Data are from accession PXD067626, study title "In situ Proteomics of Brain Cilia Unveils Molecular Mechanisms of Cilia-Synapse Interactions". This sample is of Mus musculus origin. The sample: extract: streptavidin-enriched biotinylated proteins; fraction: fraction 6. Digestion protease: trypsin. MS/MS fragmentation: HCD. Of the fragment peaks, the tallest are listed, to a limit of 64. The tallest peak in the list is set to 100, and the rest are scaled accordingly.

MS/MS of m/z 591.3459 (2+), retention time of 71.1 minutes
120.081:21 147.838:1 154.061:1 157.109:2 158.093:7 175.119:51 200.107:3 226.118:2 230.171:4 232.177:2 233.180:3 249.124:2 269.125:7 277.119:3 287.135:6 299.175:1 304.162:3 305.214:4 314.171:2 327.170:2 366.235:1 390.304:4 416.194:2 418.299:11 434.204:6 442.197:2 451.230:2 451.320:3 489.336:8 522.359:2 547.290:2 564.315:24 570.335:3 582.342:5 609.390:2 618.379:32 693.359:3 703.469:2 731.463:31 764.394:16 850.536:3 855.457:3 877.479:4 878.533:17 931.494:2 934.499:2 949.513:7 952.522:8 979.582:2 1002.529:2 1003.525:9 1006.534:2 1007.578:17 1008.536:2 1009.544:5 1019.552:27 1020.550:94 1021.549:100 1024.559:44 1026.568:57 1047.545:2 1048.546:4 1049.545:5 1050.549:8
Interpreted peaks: 175.119 y1 | 304.162 y2 | 451.230 y3 | 564.315 y4 | 693.359 y5 | 764.394 y6 | 418.299 b1 | 489.336 b2 | 618.379 b3 | 731.463 b4 | 878.533 b5 | 1007.578 b6 | 157.109 y1-H2O | 158.093 y1-NH3 | 287.135 y2-NH3 | 434.204 y3-NH3 | 547.290 y4-NH3 | 390.304 a1 | 703.469 a4 | 850.536 a5 | 979.582 a6 | 582.342 precursor-H2O++ | 314.171 int AEL | 120.081 imm. F | 305.214 tag ion
Best candidate: [TMTpro]-LAELFER 99%
Mods: a TMTpro tag on the N-terminus | Precursor mass error: -0.4 ppm | Share of listed intensity explained: 39% | Bond coverage: 6 of 6 | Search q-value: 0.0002 | Protein: Sorting nexin-32 (Snx32, Q80ZJ7) | Organism: Mus musculus